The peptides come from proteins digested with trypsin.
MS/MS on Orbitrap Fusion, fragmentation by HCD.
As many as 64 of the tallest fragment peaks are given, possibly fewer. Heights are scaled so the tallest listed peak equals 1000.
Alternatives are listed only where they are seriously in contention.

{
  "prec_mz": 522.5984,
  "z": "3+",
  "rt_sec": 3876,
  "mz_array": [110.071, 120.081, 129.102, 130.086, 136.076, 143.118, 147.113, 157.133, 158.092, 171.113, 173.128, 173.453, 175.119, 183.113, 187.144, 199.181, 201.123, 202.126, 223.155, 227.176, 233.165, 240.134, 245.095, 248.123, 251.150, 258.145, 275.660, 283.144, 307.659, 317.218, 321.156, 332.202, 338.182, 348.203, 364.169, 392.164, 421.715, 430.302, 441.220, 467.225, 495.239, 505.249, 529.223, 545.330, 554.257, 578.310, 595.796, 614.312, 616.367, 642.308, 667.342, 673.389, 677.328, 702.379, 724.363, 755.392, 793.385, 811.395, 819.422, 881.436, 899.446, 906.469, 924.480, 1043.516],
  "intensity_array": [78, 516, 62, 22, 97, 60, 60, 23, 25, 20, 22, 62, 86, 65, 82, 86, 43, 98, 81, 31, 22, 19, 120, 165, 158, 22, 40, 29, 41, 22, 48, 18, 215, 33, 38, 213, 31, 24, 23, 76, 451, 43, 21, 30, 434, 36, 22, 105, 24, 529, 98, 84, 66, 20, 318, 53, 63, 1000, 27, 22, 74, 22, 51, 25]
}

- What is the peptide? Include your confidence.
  {"HLPM[Oxidation]FLSGLSEYR": "high"}

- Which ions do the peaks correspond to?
  110.071 Imm-H, 120.081 Imm-F, 136.076 Imm-Y, 143.118 internal GL-CO, 158.092 y1-NH3+, 171.113 internal GL, 173.128 internal LS-CO, 175.119 y1+, 183.113 internal LS-H2O, 201.123 internal LS, 223.155 a2+, 240.134 internal LSG-H2O, 245.095 internal PM[Oxidation], 248.123 b4++, 251.150 b2+, 258.145 internal LSG, 321.156 y2-NH3+, 338.182 y2+, 348.203 b3+, 392.164 internal PM[Oxidation]F, 421.715 b7++, 441.220 b8-H2O++, 467.225 y3+, 495.239 b4+, 505.249 internal LPM[Oxidation]F, 554.257 y4+, 578.310 b5-CH4SO+, 614.312 a5+, 642.308 b5+, 667.342 y5+, 724.363 y6+, 755.392 b6+, 793.385 y7-H2O+, 811.395 y7+, 881.436 b8-H2O+, 899.446 b8+, 906.469 y8-H2O+, 924.480 y8+

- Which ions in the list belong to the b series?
  b2, b3, b4, b5, b6, b7 and b8.

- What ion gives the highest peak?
  The peak at m/z 811.395 is the ion y7+, which here means the last 7 residues (SGLSEYR), charge 1+.

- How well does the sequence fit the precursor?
  Theoretical m/z 522.5975; mass error +1.6 ppm.

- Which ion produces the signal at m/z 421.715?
  The peak at m/z 421.715 is the ion b7++, which here means the first 7 residues (HLPMFLS), charge 2+.